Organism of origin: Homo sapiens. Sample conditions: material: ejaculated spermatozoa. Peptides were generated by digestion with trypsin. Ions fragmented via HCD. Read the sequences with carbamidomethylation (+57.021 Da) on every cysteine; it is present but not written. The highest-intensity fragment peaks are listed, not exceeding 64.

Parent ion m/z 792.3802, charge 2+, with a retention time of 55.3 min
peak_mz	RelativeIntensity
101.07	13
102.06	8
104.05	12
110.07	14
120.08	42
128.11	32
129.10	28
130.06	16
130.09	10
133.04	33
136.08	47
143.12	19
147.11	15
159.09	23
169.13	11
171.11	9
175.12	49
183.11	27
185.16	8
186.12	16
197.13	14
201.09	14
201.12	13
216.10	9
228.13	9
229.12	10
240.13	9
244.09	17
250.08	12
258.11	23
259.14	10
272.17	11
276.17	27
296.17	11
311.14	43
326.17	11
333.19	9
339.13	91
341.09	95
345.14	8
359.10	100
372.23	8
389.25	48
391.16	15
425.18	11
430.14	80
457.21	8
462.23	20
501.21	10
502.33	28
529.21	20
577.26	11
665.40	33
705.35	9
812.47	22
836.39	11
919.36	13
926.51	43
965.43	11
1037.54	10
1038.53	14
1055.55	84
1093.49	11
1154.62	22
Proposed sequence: (pyro)-QSCAVENFYILTR (99%)
Modifications: cyclisation to pyroglutamate on the N-terminus
Share of listed intensity explained: 63%
Cleavages seen: 10 of 12
Protein: Prostate and testis expressed protein 2 (PATE2, Q6UY27)
Taxon: Homo sapiens
Precursor neutral mass: 1582.746 Da
Order not fixed by the main ion series: Q1-C3
What each peak is:
101.07	imm. Q
102.06	imm. E
120.08	imm. F
133.04	imm. C(cam)
136.08	imm. Y
143.12	int. AV-CO
171.11	int. AV
175.12	y1
201.12	int. VE-CO
216.10	int. EN-CO
229.12	int. VE
244.09	int. EN
259.14	y2-NH3
276.17	y2
341.09	b3-H2O
359.10	b3
372.23	y3-NH3
389.25	y3
391.16	int. ENF
425.18	int. NFY
430.14	b4
501.21	a5
502.33	y4
529.21	b5
665.40	y5
812.47	y6
919.36	b8
926.51	y7
1037.54	y8-H2O
1038.53	y8-NH3
1055.55	y8
1154.62	y9